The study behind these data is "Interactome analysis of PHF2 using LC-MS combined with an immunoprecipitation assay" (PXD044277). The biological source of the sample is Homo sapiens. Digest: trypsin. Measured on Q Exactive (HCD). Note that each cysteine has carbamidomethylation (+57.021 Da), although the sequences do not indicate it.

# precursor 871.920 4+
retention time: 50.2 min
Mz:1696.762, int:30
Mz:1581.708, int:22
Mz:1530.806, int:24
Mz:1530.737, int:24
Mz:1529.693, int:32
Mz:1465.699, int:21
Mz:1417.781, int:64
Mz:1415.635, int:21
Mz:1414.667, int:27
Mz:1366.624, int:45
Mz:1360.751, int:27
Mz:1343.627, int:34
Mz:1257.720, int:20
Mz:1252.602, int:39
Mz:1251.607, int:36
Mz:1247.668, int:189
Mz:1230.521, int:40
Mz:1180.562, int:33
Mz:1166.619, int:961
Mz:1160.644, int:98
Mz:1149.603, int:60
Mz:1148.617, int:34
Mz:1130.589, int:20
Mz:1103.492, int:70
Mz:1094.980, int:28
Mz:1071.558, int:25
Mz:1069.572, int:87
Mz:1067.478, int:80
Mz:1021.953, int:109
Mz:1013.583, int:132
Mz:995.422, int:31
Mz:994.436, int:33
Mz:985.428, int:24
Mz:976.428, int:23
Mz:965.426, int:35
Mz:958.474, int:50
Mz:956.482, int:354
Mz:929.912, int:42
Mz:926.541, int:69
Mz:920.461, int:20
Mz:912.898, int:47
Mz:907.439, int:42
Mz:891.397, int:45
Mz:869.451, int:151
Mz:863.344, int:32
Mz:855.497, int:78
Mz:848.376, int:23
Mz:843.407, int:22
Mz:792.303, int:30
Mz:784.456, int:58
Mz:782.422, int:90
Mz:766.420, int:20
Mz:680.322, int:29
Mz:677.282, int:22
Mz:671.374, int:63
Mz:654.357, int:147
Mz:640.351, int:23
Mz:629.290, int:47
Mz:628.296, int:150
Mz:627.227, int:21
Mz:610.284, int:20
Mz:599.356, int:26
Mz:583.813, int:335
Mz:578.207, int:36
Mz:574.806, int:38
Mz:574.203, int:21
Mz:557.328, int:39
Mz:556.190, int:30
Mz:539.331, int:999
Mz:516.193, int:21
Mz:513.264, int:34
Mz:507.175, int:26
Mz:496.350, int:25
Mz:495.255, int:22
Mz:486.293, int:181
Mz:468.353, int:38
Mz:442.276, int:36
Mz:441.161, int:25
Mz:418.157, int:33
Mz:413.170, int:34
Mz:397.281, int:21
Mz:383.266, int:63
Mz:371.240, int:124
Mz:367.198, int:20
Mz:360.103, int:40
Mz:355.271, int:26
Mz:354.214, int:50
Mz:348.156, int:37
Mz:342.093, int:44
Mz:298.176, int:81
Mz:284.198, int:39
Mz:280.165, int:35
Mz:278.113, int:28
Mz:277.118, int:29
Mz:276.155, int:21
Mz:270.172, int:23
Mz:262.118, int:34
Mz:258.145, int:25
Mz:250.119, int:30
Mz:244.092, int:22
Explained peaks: y3+ 371.240, y4+ 442.276, y5+ 539.331, y5++ 270.172, y6+ 654.357, y7+ 782.422, y8+ 869.451, y9+ 956.482, y10+ 1069.572, y11+ 1166.619, y11++ 583.813, y12++ 640.351, b3+ 348.156, b5+ 578.207, b6+ 677.282, b7+ 792.303, b8+ 863.344, b9+ 976.428, b15++ 891.397, b17++ 1021.953, b18++ 1103.492, y3-NH3+ 354.214, y11-H2O+ 1148.617, y11-NH3+ 1149.603, y11-H2O++ 574.806, b18-NH3++ 1094.980, b23-NH3++ 1343.627, int QD 244.092, int NY-CO 250.119, int FN 262.118, int FE 277.118, int NY 278.113, int PLS-H2O 280.165, int PLS 298.176, int EN(deam)D-H2O 342.093, int EN(deam)D 360.103, int SSQD 418.157, int FEN(deam)D 507.175, int PLSSQ 513.264, int PLSSQD 628.296
Match: AFEN(deam)DVDALCNLRDFFNYLPLSSQDPAPVR - probable, 95%
Mods: deamidation on N4; Calculated monoisotopic mass: 3483.6405 Da; Taxon: Homo sapiens; Neutral mass: 3483.651 Da; Order not shown by the fragments: A1-E3, N4-D5, C10-F15, F16-N17, P28-R30